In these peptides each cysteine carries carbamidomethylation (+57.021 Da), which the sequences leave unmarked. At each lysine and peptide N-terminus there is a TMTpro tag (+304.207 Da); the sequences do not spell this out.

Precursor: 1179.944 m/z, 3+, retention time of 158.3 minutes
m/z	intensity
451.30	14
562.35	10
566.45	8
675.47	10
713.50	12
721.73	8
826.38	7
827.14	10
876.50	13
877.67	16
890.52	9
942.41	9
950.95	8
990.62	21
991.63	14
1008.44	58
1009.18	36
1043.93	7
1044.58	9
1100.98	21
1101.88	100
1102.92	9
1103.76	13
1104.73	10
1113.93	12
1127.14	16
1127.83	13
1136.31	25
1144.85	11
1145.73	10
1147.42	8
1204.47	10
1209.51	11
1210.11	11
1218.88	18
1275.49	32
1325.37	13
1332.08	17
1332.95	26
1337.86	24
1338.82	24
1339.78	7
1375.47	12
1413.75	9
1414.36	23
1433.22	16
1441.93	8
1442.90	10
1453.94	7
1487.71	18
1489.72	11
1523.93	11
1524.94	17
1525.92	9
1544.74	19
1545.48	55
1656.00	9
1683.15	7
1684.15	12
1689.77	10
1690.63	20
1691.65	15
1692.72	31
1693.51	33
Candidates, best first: {"GAELPREPSEAPITFDADSFLNYFDK": 0.99}
PTMs: only the fixed ones
Explained intensity: 28%
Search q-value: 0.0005
Taxon: Homo sapiens
Observed mass: 3536.810 Da
Peak identities:
451.30 → y1
562.35 → b3
566.45 → y2
675.47 → b4
713.50 → y3
721.73 → b11²⁺
826.38 → b13²⁺
876.50 → y4
950.95 → b15²⁺
990.62 → y5
991.63 → y5 13C
1008.44 → b16²⁺
1043.93 → b17²⁺
1103.76 → y6
1104.73 → y6 13C
1144.85 → b19²⁺
1332.08 → b22²⁺
1337.86 → y8
1338.82 → y8 13C
1441.93 → b11
1523.93 → y10

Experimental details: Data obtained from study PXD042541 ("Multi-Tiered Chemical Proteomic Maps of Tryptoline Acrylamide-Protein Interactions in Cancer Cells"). Sample: Homo sapiens. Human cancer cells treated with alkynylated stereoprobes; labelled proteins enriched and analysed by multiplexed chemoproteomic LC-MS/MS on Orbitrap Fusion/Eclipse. The enzyme used for digestion was trypsin. MS2 fragmentation method: CID. Expect fragment mass errors of up to 0.5 m/z.